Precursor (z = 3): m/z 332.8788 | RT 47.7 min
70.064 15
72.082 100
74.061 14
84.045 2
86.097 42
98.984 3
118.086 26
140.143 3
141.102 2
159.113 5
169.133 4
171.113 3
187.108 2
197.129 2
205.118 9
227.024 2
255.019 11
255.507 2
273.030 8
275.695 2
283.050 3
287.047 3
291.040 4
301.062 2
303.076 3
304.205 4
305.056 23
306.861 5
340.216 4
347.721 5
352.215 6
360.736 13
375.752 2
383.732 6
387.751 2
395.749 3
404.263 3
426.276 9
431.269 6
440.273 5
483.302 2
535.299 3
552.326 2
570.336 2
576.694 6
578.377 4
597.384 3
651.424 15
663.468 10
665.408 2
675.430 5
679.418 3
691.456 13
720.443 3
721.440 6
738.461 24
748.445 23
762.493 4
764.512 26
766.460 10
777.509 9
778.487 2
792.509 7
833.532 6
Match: TPRKPVLSV
Estimated confidence: fairly high
Molecular formula: C45H81N13O12; Calculated monoisotopic mass: 995.6128 Da; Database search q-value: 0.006; Species: Homo sapiens; Order taken from the database: T1-K4, P5-V6
Interpreted peaks: 70.064 immonium P | 72.082 immonium V | 74.061 a1+ | 86.097 immonium L/I | 118.086 y1+ | 169.133 int. PV-CO | 171.113 a2+ | 187.108 y2-H2O+ | 197.129 int. PV | 205.118 y2+ | 340.216 b6++ | 387.751 b7-H2O++ | 431.269 b8-H2O++ | 440.273 b8++ | 483.302 b4+ | 578.377 int. PRKPV | 679.418 b6+ | 691.456 int. PRKPVL | 764.512 a7+ | 792.509 b7+

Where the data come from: The sample was taken from Homo sapiens. The sample: extract: MHC class I immunoprecipitated peptides. The peptides were measured without protease digestion. The measurements were made on orbitrap.